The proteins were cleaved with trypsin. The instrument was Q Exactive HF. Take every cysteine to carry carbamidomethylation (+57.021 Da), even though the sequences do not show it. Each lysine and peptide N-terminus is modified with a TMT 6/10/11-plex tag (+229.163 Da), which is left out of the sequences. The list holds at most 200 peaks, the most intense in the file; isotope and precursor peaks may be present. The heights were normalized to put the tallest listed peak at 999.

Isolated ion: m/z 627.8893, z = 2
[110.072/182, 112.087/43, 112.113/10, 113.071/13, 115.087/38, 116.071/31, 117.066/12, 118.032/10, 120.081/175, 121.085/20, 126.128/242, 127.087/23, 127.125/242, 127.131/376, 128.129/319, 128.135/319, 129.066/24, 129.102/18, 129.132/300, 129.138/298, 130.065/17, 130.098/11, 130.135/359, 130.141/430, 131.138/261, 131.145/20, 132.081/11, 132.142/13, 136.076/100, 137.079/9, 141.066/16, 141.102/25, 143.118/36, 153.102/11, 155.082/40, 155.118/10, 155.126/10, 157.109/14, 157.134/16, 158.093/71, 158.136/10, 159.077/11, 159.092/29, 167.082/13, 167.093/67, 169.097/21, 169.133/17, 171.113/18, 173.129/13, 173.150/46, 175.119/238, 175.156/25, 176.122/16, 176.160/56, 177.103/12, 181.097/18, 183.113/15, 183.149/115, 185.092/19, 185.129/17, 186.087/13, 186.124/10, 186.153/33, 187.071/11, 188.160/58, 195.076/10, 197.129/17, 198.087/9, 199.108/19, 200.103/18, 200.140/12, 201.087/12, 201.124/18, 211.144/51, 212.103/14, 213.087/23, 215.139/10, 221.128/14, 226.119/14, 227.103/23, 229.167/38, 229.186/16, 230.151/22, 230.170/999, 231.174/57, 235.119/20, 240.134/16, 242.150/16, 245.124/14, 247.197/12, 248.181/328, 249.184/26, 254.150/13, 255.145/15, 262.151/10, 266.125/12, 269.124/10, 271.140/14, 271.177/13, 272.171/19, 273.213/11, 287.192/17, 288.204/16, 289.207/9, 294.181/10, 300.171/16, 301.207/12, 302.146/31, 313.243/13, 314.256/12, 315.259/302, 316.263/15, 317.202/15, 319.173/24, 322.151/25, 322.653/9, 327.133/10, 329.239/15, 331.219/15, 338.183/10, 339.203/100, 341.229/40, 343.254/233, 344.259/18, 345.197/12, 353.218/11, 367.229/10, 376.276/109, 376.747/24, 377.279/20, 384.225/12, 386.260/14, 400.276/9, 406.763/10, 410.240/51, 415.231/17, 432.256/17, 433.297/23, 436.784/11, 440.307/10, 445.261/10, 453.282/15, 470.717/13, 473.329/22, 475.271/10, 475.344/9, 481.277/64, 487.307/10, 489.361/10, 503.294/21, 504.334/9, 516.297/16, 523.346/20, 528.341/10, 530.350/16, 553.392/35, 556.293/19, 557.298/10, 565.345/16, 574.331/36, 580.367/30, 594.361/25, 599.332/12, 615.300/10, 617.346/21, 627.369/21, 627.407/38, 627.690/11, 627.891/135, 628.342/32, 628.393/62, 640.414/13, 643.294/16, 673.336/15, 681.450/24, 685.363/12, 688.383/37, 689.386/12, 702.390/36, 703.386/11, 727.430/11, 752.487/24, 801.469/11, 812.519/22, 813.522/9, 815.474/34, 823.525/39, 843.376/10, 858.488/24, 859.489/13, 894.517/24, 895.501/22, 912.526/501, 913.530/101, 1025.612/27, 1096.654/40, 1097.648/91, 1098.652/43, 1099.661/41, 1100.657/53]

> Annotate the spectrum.
* 175.119 = y1
* 262.151 = y2
* 319.173 = y3
* 432.256 = y4
* 503.294 = y5
* 574.331 = y6
* 702.390 = y7
* 815.474 = y8
* 912.526 = y9
* 343.254 = b1
* 440.307 = b2
* 553.392 = b3
* 681.450 = b4
* 752.487 = b5
* 823.525 = b6
* 157.109 = y1-H2O
* 158.093 = y1-NH3
* 245.124 = y2-NH3
* 302.146 = y3-NH3
* 415.231 = y4-NH3
* 685.363 = y7-NH3
* 894.517 = y9-H2O
* 895.501 = y9-NH3
* 315.259 = a1
* 627.891 = parent^2+
* 242.150 = internal AIG
* 271.140 = internal QAA
* 339.203 = internal PLQ
* 384.225 = internal LQAA
* 410.240 = internal PLQA
* 481.277 = internal PLQAA
* 594.361 = internal PLQAAI
* 112.087 = Imm-R-NH3
* 230.170 = tag ion
* 126.128 = reporter ion
* 127.125 = reporter ion
* 127.131 = reporter ion
* 128.129 = reporter ion
* 128.135 = reporter ion
* 129.132 = reporter ion
* 129.138 = reporter ion
* 130.135 = reporter ion
* 130.141 = reporter ion
* 131.138 = reporter ion
* 131.145 = reporter ion
* 132.142 = reporter ion iso1
* 176.122 = y1 iso1
* 231.174 = tag ion iso1
* 316.263 = a1 iso1
* 344.259 = b1 iso1
* 628.393 = parent^2+ iso1
* 913.530 = y9 iso1

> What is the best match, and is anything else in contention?
IPLQAAIGSR, 0.99

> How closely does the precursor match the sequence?
Calculated m/z: 627.8902; error: -1.4 ppm.

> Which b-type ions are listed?
b1, b2, b3, b4, b5 and b6.